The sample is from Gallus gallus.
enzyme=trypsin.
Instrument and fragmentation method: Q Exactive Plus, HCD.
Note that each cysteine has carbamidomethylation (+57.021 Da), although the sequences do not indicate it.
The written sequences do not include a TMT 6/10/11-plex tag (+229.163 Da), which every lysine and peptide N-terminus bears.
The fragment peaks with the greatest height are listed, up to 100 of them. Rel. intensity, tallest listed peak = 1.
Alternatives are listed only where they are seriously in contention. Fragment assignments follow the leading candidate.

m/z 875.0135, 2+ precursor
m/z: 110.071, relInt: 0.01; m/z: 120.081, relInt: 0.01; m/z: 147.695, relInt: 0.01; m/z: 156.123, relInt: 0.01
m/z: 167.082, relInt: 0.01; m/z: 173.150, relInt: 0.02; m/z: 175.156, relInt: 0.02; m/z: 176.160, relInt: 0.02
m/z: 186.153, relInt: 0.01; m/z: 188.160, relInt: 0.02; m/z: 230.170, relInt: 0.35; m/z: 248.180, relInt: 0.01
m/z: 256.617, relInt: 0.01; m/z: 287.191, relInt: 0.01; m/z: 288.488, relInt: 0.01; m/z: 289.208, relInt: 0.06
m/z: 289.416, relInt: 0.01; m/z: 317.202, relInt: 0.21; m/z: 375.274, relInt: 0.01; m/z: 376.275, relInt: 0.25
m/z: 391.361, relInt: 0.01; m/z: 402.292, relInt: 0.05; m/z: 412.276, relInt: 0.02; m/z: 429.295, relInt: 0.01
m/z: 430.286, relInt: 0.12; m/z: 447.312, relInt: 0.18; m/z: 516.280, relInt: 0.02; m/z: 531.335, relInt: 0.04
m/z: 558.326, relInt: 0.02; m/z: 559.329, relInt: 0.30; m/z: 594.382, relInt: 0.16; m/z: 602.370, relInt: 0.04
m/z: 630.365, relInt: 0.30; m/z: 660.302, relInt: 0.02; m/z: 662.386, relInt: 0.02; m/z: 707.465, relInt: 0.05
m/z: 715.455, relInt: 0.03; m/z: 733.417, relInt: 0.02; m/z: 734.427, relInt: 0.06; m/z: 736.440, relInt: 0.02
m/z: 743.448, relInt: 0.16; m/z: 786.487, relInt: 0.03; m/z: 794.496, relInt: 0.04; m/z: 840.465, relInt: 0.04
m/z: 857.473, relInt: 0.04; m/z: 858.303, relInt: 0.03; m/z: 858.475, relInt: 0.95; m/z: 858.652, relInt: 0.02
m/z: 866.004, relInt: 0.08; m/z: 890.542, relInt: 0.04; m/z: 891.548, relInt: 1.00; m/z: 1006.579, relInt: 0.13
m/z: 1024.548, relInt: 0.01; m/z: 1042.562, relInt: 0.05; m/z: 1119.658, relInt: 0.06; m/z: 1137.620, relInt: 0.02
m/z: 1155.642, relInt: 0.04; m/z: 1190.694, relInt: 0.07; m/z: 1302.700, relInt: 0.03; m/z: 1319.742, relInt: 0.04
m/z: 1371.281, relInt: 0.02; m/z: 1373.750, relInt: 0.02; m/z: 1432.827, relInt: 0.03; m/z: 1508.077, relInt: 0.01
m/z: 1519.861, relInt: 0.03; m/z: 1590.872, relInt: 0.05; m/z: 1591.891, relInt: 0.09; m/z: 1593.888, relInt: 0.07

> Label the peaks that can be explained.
{"376.28": "y1", "447.31": "y2", "594.38": "y3", "707.47": "y4", "794.50": "y5", "891.55": "y6", "1006.58": "y7", "1119.66": "y8", "1190.69": "y9", "1319.74": "y10", "1432.83": "y11", "317.20": "b1", "430.29": "b2", "559.33": "b3", "630.37": "b4", "743.45": "b5", "858.48": "b6", "1042.56": "b8", "1155.64": "b9", "1302.70": "b10", "1373.75": "b11", "412.28": "b2-H2O", "840.47": "b6-H2O", "1024.55": "b8-H2O", "289.21": "a1", "402.29": "a2", "531.34": "a3", "602.37": "a4", "715.46": "a5", "866.00": "precursor-H2O^2+", "516.28": "int PSLFA", "120.08": "imm. F", "230.17": "tag ion"}

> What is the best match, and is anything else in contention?
1. SLEALDPSLFAK, probability 0.99

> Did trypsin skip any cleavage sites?
No.

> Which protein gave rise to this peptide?
Splicing factor 3a subunit 3 (SF3A3, Q5F387), residues 292 to 303.

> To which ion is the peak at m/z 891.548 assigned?
m/z 891.548 corresponds to y6, i.e. the last 6 residues (PSLFAK), charge 1+.